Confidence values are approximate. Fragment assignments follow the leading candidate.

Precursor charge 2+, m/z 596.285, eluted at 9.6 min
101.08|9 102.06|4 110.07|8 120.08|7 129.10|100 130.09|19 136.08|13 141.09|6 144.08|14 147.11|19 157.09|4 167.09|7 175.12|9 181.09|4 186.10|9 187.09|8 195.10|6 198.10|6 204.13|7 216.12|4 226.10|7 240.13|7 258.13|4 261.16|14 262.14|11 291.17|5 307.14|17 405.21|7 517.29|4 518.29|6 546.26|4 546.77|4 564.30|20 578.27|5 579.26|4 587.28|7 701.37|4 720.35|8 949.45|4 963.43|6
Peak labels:
mz,ion
147.11,y1 +K
204.13,y2 +G
291.17,y3 +S
405.21,y5 +GG
518.29,y6 +I
720.35,y8 +SD
949.45,y10 +TQ
129.10,y1-H2O
587.28,precursor-H2O++
Leading candidate: QNTQSDIGGSGK (0.90)
Mods: none | Elemental formula: C46H78N16O21 | Explained intensity: 39% | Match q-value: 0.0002 | Protein match: Signal-induced proliferation-associated 1-like protein 1 (SIPA1L1, O43166) | Location: 1188-1199 | Taxon: Homo sapiens | Residues the ladder does not order: Q1-N2, T3-Q4, S5-D6

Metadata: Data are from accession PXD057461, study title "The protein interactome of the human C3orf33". Sample organism: Homo sapiens. The study maps the protein interaction partners of the poorly characterised human protein C3orf33. U2OS cells stably expressing C3orf33 with an N-terminal or C-terminal 3xFlag tag were used for anti-Flag affinity purification followed by mass spectrometry. Experimental condition: strain: U2OS; material: cells; genotype: stable expression of 3xFlag-tagged C3orf33; treatment: anti-Flag affinity purification; medium: DMEM high glucose with 10% FBS; extract: anti-Flag bead eluate (3xFlag peptide competition). Digested with trypsin. Measured on Q Exactive.